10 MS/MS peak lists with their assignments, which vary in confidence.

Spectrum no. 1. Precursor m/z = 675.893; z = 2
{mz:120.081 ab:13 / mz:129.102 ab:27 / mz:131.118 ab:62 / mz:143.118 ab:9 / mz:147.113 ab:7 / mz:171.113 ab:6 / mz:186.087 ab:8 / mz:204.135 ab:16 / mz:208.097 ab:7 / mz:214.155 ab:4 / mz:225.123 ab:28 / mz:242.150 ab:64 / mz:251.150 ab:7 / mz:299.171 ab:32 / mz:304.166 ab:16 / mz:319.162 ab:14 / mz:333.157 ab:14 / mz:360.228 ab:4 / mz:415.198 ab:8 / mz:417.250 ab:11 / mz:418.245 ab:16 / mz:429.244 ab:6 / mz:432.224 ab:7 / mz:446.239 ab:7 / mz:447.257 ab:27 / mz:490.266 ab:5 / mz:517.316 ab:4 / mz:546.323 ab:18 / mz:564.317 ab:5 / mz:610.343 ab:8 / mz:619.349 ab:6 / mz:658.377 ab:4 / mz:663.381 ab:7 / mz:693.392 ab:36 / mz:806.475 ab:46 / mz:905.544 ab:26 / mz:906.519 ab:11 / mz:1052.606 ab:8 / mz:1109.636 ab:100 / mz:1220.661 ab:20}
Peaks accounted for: immonium F = 120.081 | y1-H2O+ = 129.102 | y1+ = 147.113 | internal QG = 186.087 | y2+ = 204.135 | a2+ = 214.155 | b2-NH3+ = 225.123 | b2+ = 242.150 | b3+ = 299.171 | internal GFV = 304.166 | y3+ = 319.162 | internal QGF = 333.157 | internal FVI = 360.228 | internal GFVI = 417.250 | a4+ = 418.245 | y4-H2O+ = 429.244 | internal QGFV = 432.224 | b4+ = 446.239 | y4+ = 447.257 | internal FVKD = 490.266 | y5+ = 546.323 | y11-H2O++ = 610.343 | y11++ = 619.349 | y6+ = 693.392 | y7+ = 806.475 | y8+ = 905.544 | y9+ = 1052.606 | y10+ = 1109.636 | y11-NH3+ = 1220.661
Best candidate: IQGFVIFVKDGK
Reliability: 99%
Next best: nothing close
Bond coverage: 11 of 11
Residues the ladder does not order: none

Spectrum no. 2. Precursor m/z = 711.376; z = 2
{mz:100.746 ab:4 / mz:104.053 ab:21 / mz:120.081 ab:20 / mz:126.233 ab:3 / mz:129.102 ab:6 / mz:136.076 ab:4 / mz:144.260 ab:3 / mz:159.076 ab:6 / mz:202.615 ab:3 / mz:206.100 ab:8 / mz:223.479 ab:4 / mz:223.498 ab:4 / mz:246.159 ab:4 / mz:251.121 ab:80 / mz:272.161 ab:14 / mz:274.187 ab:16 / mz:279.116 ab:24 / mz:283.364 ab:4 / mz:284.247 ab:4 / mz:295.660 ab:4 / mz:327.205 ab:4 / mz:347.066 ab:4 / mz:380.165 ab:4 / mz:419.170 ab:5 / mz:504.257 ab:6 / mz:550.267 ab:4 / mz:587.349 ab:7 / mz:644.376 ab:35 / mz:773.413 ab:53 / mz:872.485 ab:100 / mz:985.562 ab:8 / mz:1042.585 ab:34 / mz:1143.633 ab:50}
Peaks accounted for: immonium M = 104.053 | immonium F = 120.081 | internal TG = 159.076 | a2+ = 251.121 | internal TGI = 272.161 | y2+ = 274.187 | b2+ = 279.116 | b3+ = 380.165 | b4-H2O+ = 419.170 | b5+ = 550.267 | y5+ = 587.349 | y6+ = 644.376 | y7+ = 773.413 | y8+ = 872.485 | y9+ = 985.562 | y10+ = 1042.585 | y11+ = 1143.633
Best candidate: MFTGIVEGLAEVR
Reliability: 99%
Next best: nothing close
Bond coverage: 8 of 12
Residues the ladder does not order: M1-F2, L9-E11, V12-R13

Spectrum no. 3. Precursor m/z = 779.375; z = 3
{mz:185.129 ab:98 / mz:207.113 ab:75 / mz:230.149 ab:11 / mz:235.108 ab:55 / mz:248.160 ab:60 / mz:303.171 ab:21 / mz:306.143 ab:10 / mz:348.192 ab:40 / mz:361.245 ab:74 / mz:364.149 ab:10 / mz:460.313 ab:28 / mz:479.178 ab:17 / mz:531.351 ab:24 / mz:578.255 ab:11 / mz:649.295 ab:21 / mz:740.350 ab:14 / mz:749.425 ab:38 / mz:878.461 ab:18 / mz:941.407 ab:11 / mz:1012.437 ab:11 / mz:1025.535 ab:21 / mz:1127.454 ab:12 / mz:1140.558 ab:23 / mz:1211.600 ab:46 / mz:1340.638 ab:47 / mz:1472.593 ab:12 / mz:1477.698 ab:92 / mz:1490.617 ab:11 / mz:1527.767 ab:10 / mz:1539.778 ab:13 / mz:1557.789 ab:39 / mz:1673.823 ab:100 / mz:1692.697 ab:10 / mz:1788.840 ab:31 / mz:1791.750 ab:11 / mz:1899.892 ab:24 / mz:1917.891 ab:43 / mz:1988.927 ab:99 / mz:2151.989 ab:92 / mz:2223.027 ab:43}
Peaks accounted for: b2+ = 185.129 | internal AY-CO = 207.113 | y2-H2O+ = 230.149 | internal AY = 235.108 | y2+ = 248.160 | internal AYA = 306.143 | b3+ = 348.192 | y3+ = 361.245 | internal YAE = 364.149 | y4+ = 460.313 | internal YAED = 479.178 | y5+ = 531.351 | internal PVHEAD = 649.295 | y7+ = 749.425 | y8+ = 878.461 | y9+ = 1025.535 | y10+ = 1140.558 | y11+ = 1211.600 | y12+ = 1340.638 | y13+ = 1477.698 | y15+ = 1673.823 | y16+ = 1788.840 | y17-H2O+ = 1899.892 | y17+ = 1917.891 | y18+ = 1988.927 | y19+ = 2151.989 | y20+ = 2223.027
Best candidate: LAYAEDPVHEADFESMAVLTK
Reliability: 99%
Next best: nothing close
Bond coverage: 17 of 20
Residues the ladder does not order: P7-V8, S15-M16, T20-K21

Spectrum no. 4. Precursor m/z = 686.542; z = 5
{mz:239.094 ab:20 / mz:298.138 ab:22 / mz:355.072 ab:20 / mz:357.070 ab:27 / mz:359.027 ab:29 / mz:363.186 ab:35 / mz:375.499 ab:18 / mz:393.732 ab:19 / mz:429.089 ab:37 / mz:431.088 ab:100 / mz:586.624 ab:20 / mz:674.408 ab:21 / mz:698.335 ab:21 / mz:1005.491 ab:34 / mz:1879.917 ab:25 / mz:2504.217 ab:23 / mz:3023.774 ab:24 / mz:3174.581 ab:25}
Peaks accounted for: b3-H2O+ = 298.138 | y3+ = 363.186 | b9+ = 1005.491
Best candidate: EVSEVTGRFDILVTMNAHSLDEMHQLISEK
Reliability: 60%
Next best: nothing close

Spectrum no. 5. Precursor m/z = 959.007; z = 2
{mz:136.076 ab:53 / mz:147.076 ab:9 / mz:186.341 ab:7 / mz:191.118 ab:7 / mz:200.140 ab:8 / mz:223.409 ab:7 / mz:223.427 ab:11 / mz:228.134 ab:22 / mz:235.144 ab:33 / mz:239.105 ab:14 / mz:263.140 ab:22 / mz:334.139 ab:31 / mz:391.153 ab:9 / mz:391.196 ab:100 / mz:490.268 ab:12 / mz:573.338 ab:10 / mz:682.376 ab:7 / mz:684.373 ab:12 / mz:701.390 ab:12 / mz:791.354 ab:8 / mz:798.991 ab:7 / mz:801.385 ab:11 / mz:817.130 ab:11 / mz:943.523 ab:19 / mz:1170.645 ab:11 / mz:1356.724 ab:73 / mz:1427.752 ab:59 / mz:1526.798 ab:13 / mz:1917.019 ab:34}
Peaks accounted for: immonium Y = 136.076 | y2-H2O+ = 200.140 | internal VQ = 228.134 | a2+ = 235.144 | b2+ = 263.140 | b3+ = 391.196 | b4+ = 490.268 | y5+ = 573.338 | y6-NH3+ = 684.373 | y6+ = 701.390 | y8+ = 943.523 | y10+ = 1170.645 | y12+ = 1356.724 | y13+ = 1427.752 | y14+ = 1526.798 | p+ = 1917.019
Best candidate: YVQVAGENIEIQQNLAK
Reliability: 99%
Next best: nothing close
Bond coverage: 8 of 16
Residues the ladder does not order: Y1-V2, G6-E7, N8-I9, E10-I11, Q13-K17

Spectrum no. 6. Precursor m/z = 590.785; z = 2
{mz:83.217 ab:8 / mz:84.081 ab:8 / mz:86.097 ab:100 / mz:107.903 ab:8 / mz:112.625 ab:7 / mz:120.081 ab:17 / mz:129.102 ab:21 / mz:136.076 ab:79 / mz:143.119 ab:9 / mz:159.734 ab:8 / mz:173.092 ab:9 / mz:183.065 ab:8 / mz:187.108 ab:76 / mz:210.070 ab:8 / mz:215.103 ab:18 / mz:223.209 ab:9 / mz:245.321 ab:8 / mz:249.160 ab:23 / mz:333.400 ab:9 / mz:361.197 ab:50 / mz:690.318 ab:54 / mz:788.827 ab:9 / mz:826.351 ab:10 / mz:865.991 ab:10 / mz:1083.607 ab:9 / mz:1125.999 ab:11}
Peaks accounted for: immonium L/I = 86.097 | immonium Y = 136.076 | a2+ = 187.108 | b2+ = 215.103 | y2+ = 361.197 | y5+ = 690.318
Best candidate: DVYLVDDWR
Reliability: 90%
Next best: nothing close
Bond coverage: 3 of 8
Residues the ladder does not order: D1-V2, Y3-L4, V5-D7, W8-R9

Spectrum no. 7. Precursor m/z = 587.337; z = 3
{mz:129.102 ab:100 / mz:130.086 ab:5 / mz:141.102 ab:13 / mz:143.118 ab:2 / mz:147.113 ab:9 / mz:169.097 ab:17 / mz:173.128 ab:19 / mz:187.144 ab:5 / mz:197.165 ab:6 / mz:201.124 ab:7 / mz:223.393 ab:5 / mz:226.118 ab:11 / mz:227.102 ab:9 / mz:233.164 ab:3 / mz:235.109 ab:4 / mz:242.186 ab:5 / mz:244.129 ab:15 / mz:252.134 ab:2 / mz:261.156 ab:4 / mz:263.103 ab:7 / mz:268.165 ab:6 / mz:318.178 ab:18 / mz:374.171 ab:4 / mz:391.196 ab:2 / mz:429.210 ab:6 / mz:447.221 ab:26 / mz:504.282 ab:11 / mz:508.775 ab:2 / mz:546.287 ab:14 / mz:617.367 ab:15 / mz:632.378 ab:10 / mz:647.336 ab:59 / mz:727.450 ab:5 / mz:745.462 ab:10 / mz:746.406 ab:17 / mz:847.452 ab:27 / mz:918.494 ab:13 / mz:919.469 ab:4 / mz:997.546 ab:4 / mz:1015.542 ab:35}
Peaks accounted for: y1-H2O+ = 129.102 | y1-NH3+ = 130.086 | internal PA-CO = 141.102 | y1+ = 147.113 | internal PA = 169.097 | internal TV-CO = 173.128 | internal TV = 201.124 | b2-H2O+ = 226.118 | b2-NH3+ = 227.102 | internal DF-CO = 235.109 | internal LK = 242.186 | b2+ = 244.129 | y2+ = 261.156 | internal DF = 263.103 | y3+ = 318.178 | b3-NH3+ = 374.171 | b3+ = 391.196 | y4-H2O+ = 429.210 | y4+ = 447.221 | b4+ = 504.282 | y5+ = 546.287 | b5+ = 632.378 | y6+ = 647.336 | b6-H2O+ = 727.450 | b6+ = 745.462 | y7+ = 746.406 | y8+ = 847.452 | y9+ = 918.494 | y10+ = 1015.542
Best candidate: KDFLKLPATVTVEGNK
Reliability: 99%
Next best: nothing close
Bond coverage: 14 of 15
Residues the ladder does not order: K1-D2

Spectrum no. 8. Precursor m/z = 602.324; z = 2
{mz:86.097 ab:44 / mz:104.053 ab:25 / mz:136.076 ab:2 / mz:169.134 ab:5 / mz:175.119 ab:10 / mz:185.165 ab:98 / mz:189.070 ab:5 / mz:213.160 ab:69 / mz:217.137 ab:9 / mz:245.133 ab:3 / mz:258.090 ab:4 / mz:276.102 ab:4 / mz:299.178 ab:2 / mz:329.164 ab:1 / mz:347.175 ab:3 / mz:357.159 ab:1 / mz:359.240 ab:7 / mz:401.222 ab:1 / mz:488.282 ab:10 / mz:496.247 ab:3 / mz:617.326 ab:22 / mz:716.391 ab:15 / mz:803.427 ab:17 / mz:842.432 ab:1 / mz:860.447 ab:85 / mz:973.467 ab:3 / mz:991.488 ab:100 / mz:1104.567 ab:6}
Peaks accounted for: immonium L/I = 86.097 | immonium M = 104.053 | y1+ = 175.119 | a2+ = 185.165 | internal MG = 189.070 | b2+ = 213.160 | internal LM-CO = 217.137 | internal LM = 245.133 | internal MGS-H2O = 258.090 | internal MGS = 276.102 | y3+ = 359.240 | b4+ = 401.222 | y4+ = 488.282 | y9++ = 496.247 | y5+ = 617.326 | y6+ = 716.391 | y7+ = 803.427 | y8-H2O+ = 842.432 | y8+ = 860.447 | y9+ = 991.488 | y10+ = 1104.567
Best candidate: VLMGSVEEALR
Reliability: 99%
Next best: nothing close
Bond coverage: 9 of 10
Residues the ladder does not order: A9-L10

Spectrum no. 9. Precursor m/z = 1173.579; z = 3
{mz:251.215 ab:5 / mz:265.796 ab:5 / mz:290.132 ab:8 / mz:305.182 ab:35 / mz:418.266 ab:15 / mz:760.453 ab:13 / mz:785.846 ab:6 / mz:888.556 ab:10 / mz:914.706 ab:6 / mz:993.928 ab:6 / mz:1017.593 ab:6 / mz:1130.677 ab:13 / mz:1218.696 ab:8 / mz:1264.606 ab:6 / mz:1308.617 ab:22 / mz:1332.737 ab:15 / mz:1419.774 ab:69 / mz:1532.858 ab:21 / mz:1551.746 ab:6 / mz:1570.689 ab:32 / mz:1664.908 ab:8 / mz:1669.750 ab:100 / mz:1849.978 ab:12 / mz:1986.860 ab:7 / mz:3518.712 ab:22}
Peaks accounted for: y3+ = 305.182 | y4+ = 418.266 | y7+ = 760.453 | b14++ = 785.846 | y8+ = 888.556 | b17++ = 993.928 | y9+ = 1017.593 | y10+ = 1130.677 | b12+ = 1308.617 | y12+ = 1332.737 | y13+ = 1419.774 | y14+ = 1532.858 | b14+ = 1570.689 | b15+ = 1669.750 | y16+ = 1849.978 | b17+ = 1986.860 | p+ = 3518.712
Best candidate: TYSTVGLREDADMMVWMISDSIEKTQILASK
Reliability: 90%
Next best: nothing close
Bond coverage: 12 of 30
Residues the ladder does not order: T1-D12, W16-M17, D20-S21, T25-I27, A29-K31

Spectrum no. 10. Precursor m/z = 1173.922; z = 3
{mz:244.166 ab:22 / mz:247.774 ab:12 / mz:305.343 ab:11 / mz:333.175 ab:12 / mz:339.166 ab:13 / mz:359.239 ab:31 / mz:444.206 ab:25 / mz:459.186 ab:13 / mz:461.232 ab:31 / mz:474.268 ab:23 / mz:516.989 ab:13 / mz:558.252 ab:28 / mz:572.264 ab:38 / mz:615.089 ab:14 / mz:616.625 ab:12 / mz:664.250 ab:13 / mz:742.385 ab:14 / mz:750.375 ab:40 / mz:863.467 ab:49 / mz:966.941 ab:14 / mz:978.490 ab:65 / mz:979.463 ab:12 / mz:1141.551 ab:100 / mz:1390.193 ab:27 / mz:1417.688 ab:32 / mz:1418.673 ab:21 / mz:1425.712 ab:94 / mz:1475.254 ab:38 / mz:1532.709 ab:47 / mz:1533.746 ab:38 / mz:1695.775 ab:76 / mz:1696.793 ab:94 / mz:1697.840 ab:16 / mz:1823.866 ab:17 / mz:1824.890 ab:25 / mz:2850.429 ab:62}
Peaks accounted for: y3+ = 359.239 | b4+ = 444.206 | y4+ = 474.268 | b5+ = 572.264 | b7+ = 742.385 | y6+ = 750.375 | y7+ = 863.467 | y8+ = 978.490 | y9+ = 1141.551 | y11+ = 1417.688 | y12+ = 1532.709 | y13+ = 1695.775 | y14+ = 1823.866
Best candidate: LSDQQVAEIEDKVLQKYDYIYDIFEDIAR
Reliability: 90%
Next best: nothing close
Bond coverage: 13 of 28
Residues the ladder does not order: L1-Q4, V6-A7, E8-Q15, Y19-I20, F24-E25, I27-R29

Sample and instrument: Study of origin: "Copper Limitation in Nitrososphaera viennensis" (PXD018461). Taxonomy: Nitrososphaera viennensis EN76. Biomass filtered, bead-beating lysis, TRIzol protein extraction, methanol/acetone wash, in-solution Lys-C/trypsin digestion, desalting; 0.5 µg peptides on EASY-Spray C18, label-free DDA HCD on Q Exactive Plus. Enzymatic digestion was performed using trypsin. The mass spectrometer was Q Exactive Plus. The software merged each recognised isotope cluster into one peak at charge 1.